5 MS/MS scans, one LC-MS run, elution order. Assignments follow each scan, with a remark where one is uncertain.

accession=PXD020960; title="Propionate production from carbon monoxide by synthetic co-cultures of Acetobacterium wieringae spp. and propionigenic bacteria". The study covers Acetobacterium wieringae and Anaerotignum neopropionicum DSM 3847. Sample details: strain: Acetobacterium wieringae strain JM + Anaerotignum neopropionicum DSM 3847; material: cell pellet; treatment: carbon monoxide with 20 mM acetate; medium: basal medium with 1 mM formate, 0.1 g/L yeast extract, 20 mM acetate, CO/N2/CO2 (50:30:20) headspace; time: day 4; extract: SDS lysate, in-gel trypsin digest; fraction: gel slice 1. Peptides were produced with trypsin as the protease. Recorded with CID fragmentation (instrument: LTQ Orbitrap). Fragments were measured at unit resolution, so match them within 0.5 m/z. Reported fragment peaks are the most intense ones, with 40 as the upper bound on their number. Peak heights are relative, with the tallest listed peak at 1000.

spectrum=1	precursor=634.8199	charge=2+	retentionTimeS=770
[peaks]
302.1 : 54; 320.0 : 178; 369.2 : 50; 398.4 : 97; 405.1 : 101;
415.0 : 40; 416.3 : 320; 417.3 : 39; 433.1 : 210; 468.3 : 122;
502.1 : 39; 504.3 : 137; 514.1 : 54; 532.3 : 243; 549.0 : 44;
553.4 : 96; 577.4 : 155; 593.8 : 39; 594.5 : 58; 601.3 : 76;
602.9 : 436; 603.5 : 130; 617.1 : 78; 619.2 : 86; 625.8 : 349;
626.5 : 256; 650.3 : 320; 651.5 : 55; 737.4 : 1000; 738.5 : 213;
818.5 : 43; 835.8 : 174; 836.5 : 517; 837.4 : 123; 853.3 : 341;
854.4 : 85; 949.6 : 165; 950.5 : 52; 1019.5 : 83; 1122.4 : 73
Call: N[Deamidated]GM[Oxidation]IVSPHPTAK 0.99
Elemental formula: C54H89N15O18S
Error: +1.7 ppm
Bond coverage: 9 of 11
Protein match: Aldehyde-alcohol dehydrogenase (adhE, A0A136WFY6)
Fragment ions:
- y4, 416.3
- y5, 553.4
- y6, 650.3
- y7, 737.4
- y7++, 369.2
- y8, 836.5
- y9, 949.6
- y10++, 549.0
- y11++, 577.4
- b3, 320.0
- b4, 433.1
- b5, 532.3
- b6, 619.2
- b8, 853.3
- b11, 1122.4
- y4-H2O, 398.4
- y8-H2O, 818.5
- b4-H2O, 415.0
- b5-H2O, 514.1
- b6-H2O, 601.3
- a4, 405.1
- a5, 504.3
- precursor-H2O++, 625.8
- y4 isotope, 417.3
- y6 isotope, 651.5
- y7 isotope, 738.5
- y8 isotope, 837.4
- b8 isotope, 854.4

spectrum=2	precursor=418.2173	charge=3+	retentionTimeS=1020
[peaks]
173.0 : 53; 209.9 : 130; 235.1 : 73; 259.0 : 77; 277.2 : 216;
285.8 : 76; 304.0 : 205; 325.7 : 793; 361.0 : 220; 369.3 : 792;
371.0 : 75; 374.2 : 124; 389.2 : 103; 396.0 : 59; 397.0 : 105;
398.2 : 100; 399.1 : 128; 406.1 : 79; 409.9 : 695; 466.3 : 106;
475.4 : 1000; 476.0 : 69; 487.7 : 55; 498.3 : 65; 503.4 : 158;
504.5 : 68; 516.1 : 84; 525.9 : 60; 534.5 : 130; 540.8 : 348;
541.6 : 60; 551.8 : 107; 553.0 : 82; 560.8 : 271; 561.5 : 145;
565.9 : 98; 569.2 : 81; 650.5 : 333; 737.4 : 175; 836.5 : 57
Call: N[Deamidated]GMIVSPHPTAK 0.99
Elemental formula: C54H89N15O17S
Error: +1.5 ppm
Bond coverage: 7 of 11
Protein match: Aldehyde-alcohol dehydrogenase (adhE, A0A136WFY6)
Fragment ions:
- y5, 553.0
- y5++, 277.2
- y6, 650.5
- y6++, 325.7
- y7, 737.4
- y7++, 369.3
- y8, 836.5
- y9++, 475.4
- y10++, 540.8
- y10+++, 361.0
- y11++, 569.2
- b2, 173.0
- b3, 304.0
- b5, 516.1
- y4-H2O, 398.2
- y9-H2O++, 466.3
- a4, 389.2
- b4-H2O or y4-NH3, 399.1

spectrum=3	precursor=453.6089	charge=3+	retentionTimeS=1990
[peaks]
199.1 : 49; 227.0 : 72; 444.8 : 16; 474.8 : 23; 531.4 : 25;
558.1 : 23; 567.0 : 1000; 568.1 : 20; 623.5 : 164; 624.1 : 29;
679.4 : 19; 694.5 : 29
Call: ILALNMTDIVKK 0.90
Elemental formula: C61H111N15O17S
Error: +3.4 ppm
Bond coverage: 4 of 11
Specificity: one end was not made by the enzyme
Fragment ions:
- y8++, 474.8
- y9++, 531.4
- y10++, 567.0
- y11++, 623.5
- b2, 227.0
- a2, 199.1

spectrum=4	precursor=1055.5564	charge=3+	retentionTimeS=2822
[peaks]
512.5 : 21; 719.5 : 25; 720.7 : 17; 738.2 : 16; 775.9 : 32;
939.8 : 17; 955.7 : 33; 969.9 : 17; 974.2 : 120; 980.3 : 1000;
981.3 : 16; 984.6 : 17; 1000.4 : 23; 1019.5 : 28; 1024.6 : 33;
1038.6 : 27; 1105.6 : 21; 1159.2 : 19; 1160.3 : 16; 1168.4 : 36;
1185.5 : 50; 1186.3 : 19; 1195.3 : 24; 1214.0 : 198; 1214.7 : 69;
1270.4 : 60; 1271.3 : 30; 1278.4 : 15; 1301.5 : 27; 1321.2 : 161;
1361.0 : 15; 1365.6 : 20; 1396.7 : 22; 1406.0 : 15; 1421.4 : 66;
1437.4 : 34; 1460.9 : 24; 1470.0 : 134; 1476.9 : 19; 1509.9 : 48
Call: LLPSLTLGC[Carbamidomethyl]GSW[Oxidation]AGNAISHNVGIDELVNIK 0.70
Fragment ions:
- y9, 1000.4
- y13, 1437.4
- y13++, 719.5
- y14++, 775.9
- y21++, 1105.6
- y22++, 1185.5
- y23++, 1214.0
- y24++, 1270.4
- y25++, 1321.2
- y27++, 1421.4
- y28++, 1470.0
- y28+++, 980.3
- b12, 1301.5
- b29++, 1509.9
- y28-H2O+++, 974.2

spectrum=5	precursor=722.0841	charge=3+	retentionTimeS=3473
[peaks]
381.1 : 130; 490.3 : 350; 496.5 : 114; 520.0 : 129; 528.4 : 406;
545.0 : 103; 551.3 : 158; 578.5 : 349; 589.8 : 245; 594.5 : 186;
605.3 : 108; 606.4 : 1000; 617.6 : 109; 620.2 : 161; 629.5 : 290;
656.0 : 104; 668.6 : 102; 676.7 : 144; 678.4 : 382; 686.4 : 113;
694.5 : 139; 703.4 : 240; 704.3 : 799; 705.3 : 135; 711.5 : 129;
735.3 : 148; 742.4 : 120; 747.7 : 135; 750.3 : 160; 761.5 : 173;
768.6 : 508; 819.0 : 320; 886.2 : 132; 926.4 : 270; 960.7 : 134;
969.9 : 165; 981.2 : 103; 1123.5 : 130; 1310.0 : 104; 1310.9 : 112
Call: LLSPEAAAISALEGVLTNPLGK 0.90
Elemental formula: C97H166N24O31
Error: +7.1 ppm
Bond coverage: 7 of 21
Specificity: one end was not made by the enzyme
Fragment ions:
- y5, 528.4
- y6, 629.5
- y7, 742.4
- y12++, 606.4
- y19++, 926.4
- y20++, 969.9
- b16++, 768.6
- b17++, 819.0
- b20++, 981.2
- y20-H2O++, 960.7
- b8-H2O, 735.3